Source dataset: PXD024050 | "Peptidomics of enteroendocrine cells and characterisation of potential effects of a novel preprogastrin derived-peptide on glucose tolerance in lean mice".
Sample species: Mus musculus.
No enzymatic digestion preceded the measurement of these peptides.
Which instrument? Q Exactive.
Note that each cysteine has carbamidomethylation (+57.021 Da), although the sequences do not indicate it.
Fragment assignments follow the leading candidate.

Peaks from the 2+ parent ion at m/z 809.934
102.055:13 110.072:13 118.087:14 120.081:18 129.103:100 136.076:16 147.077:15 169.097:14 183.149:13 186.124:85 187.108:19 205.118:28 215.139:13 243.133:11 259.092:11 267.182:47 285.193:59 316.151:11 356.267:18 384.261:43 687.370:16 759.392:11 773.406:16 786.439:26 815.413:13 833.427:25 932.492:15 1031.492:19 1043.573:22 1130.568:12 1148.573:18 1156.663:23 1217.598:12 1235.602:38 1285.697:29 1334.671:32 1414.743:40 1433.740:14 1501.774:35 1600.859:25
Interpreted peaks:
- y1, 118.09
- y2, 205.12
- y7, 833.43
- y8, 932.49
- y10, 1148.57
- y11, 1235.60
- y12, 1334.67
- y13, 1433.74
- b2, 186.12
- b3, 285.19
- b4, 384.26
- b7, 687.37
- b8, 786.44
- b10, 1043.57
- b11, 1156.66
- b12, 1285.70
- b13, 1414.74
- b14, 1501.77
- y2-H2O, 187.11
- y3-H2O, 316.15
- y7-H2O, 815.41
- y10-H2O, 1130.57
- y11-H2O, 1217.60
- b2-NH3, 169.10
- b3-H2O, 267.18
- a4, 356.27
- internal-EI-CO, 215.14
- internal-EI, 243.13
- internal-EE, 259.09
- E immonium, 102.06
First choice: GKVVSSEVKEIEESV
Probability: 0.99
Modifications: none | Chemical formula: C69H119N17O27 | Theoretical neutral mass: 1617.8461 Da | Bond coverage: 11 of 14 | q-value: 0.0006 | Organism: Mus musculus | Neutral mass: 1617.853 Da | Order not shown by the fragments: G1-K2, S6-E7, K9-E10